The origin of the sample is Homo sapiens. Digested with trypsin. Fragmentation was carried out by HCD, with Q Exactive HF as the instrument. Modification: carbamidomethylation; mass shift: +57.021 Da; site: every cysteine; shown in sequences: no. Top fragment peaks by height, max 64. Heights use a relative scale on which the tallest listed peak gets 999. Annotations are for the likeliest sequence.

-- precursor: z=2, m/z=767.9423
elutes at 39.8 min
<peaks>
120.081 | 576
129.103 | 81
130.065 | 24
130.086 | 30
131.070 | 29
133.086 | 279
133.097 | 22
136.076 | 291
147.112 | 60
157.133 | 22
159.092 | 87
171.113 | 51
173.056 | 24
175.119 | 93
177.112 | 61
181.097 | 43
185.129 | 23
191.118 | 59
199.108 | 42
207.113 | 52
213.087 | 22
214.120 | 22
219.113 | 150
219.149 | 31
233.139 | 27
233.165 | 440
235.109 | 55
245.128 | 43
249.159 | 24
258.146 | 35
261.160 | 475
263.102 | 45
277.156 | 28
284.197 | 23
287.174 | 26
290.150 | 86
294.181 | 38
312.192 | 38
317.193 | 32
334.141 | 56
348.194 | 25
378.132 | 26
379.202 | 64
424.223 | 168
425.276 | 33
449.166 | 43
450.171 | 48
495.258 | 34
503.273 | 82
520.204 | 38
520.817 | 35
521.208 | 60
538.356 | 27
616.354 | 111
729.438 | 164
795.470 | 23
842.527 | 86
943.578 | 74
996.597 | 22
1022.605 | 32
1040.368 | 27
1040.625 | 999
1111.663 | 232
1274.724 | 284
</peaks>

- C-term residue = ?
  R = arginine.

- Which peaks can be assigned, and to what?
  175.119 is y1, 317.193 is y3, 503.273 is y4, 616.354 is y5, 729.438 is y6, 842.527 is y7, 943.578 is y8, 1040.625 is y9, 520.817 is y9^2, 1111.663 is y10, 1274.724 is y11, 261.160 is b2, 424.223 is b3, 495.258 is b4, 1022.605 is y9-18, 233.165 is a2, 171.113 is int. PT-28, 181.097 is int. PT-18, 199.108 is int. PT, 207.113 is int. YA-28, 235.109 is int. YA, 249.159 is int. LY-28, 277.156 is int. LY, 294.181 is int. PTI-18, 312.192 is int. PTI, 348.194 is int. LYA, 425.276 is int. PTIL, 120.081 is imm. F, 136.076 is imm. Y, 159.092 is imm. W

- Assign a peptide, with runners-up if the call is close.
  FLYAPTILLWAAR, probability 0.99